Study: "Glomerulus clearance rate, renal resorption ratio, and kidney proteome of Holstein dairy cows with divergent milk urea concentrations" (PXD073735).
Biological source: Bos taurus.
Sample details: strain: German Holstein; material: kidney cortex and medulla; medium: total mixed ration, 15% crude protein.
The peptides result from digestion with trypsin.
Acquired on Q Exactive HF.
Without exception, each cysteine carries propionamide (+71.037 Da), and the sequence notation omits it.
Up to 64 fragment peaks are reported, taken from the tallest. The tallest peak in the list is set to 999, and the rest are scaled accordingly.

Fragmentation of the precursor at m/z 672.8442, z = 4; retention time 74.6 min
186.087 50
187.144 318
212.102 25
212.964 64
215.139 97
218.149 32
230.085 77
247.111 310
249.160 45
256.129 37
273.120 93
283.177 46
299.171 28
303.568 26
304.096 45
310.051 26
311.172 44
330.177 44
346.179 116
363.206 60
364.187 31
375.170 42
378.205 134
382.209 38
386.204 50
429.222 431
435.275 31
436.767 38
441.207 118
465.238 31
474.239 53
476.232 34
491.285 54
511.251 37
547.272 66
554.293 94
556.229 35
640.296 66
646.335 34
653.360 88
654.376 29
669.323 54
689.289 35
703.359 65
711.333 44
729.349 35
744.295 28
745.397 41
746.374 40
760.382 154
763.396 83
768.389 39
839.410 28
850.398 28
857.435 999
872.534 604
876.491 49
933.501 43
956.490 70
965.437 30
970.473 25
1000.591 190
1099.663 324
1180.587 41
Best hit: TIYISGQLGMDPASGQLVPGGVAEEAK
Reliability: near certain
Lower-ranked matches: none close
Backbone bonds with an ion: 12 of 26
Source protein: 2-iminobutanoate/2-iminopropanoate deaminase (RIDA, Q3T114)
Species: Bos taurus
Assignments:
ion	m/z
internal GQ	186.087
a2	187.144
internal PGG	212.102
b2	215.139
y2	218.149
internal PAS	256.129
internal SGQ	273.120
internal GQL	299.171
internal GMD	304.096
internal VPGG	311.172
internal YIS	364.187
b3	378.205
internal PGGVA	382.209
internal ISGQ	386.204
y9++	429.222
internal PASGQ	441.207
y4	476.232
b4	491.285
internal PGGVAE	511.251
y5	547.272
internal PASGQL	554.293
y6	646.335
y7	703.359
b7-NH3	746.374
y8	760.382
b7	763.396
y9	857.435
b9	933.501
Another precursor seems to contribute: VM[Oxidation]VQPINLIFR, 2+, precursor 673.39. Ions: b2 247.111, b3 346.179, b4 474.239, y7 872.534, y8 1000.591, y9 1099.663